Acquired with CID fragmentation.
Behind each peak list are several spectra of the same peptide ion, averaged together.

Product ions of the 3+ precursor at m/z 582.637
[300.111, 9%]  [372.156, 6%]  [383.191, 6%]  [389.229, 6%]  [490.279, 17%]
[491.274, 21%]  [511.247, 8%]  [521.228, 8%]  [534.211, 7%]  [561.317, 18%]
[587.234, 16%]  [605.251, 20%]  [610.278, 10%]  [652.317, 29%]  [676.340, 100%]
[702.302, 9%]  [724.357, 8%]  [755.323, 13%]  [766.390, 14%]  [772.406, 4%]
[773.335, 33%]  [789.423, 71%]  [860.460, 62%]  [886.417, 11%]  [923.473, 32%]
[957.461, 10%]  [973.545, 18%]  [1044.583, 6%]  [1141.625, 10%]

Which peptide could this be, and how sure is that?
YAPDSAPALAIN(+0.98)ATIEK
Confidence in the match: 0.99

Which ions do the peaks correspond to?
y6 (676.340) | y7 (789.423) | y8 (860.460) | b8 (773.335) | b6 (605.251) | y5 (561.317) | y9 (973.545) | y4 (490.279) | b6-H2O (587.234) | b8-H2O (755.323) | b9 (886.417) | y11 (1141.625) | b10 (957.461) | internal PDS (300.111) | b7 (702.302) | b5 (534.211) | y10 (1044.583) | y3 (389.229) | y7-NH3 (772.406)

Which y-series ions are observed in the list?
y3, y4, y5, y6, y7, y8, y9, y10 and y11.

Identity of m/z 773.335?
What appears at m/z 773.335 is b8, namely the first 8 residues (YAPDSAPA), charge 1+.

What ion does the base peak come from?
The ion y6 accounts for m/z 676.340: the last 6 residues (NATIEK), charge 1+.